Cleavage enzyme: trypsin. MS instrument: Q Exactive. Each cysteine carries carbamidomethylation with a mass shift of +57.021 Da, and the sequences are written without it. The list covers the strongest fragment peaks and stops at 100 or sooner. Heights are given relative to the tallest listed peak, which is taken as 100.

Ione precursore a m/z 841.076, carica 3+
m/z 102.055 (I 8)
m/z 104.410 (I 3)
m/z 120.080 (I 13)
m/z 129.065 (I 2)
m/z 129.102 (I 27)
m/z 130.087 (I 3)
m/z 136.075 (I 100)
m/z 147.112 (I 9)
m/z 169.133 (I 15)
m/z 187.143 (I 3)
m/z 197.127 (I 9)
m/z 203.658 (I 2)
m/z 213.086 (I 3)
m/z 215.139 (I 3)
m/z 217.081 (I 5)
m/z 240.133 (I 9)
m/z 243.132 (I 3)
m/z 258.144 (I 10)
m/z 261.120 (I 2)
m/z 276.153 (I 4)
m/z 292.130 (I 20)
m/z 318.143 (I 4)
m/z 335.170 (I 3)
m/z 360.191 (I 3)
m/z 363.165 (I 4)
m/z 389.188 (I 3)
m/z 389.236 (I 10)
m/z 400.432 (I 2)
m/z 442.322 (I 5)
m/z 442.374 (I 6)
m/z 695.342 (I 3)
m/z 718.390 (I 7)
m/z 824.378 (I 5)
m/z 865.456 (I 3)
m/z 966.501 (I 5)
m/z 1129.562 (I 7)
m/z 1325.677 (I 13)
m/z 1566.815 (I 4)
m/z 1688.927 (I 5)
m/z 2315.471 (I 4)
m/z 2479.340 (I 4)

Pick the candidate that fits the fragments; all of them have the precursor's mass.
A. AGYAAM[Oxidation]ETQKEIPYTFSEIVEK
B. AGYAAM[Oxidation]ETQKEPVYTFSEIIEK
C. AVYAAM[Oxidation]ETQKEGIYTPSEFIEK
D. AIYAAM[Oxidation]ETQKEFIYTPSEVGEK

Result: B, AGYAAM[Oxidation]ETQKEPVYTFSEIIEK. Totals of matched b and y ions: 6 for A, 11 for B, 3 for C and 2 for D.

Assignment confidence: 99%
Assigned peaks: 102.06 immonium E, 120.08 immonium F, 129.07 b2, 129.10 y1-H2O, 130.09 y1-NH3, 136.08 immonium Y, 147.11 y1, 169.13 internal PV-CO, 197.13 internal PV, 217.08 internal SE, 243.13 internal EI, 258.14 y2-H2O, 276.15 y2, 292.13 b3, 335.17 a4, 360.19 internal PVY, 363.17 b4, 389.24 y3, 718.39 y6, 865.46 y7, 966.50 y8, 1129.56 y9, 1325.68 y11